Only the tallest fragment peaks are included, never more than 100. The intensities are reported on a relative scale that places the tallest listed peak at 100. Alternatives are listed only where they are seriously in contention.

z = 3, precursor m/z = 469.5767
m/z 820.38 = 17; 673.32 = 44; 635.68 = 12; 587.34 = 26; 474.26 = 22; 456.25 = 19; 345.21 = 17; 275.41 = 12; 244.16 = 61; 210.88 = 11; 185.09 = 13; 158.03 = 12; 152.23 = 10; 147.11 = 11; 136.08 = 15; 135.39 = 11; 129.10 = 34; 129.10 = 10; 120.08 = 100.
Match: KNEVSDFIETPK, probability 99%
PTMs: none | Molecular formula: C62H99N15O22 | Precursor error: -0.5 ppm | Bond coverage: 6 of 11 | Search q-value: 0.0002 | Organism: Trichoplusia ni | Precursor neutral mass: 1405.708 Da | Order not fixed by the main ion series: K1-D6
Marked peaks: 120.08 immonium F, 129.10 y1-H2O, 147.11 y1, 244.16 y2, 345.21 y3, 456.25 y4-H2O, 474.26 y4, 587.34 y5, 673.32 b6, 820.38 b7

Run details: The sample was taken from Trichoplusia ni. Conditions of this sample: strain: High Five cells; material: purified recombinant human UBR4/KCMF1/CALM1 complex with copurified insect proteins; extract: HisTrap affinity and size-exclusion purification. Cleaved with trypsin. Instrument = Orbitrap Exploris 480; fragmentation = HCD.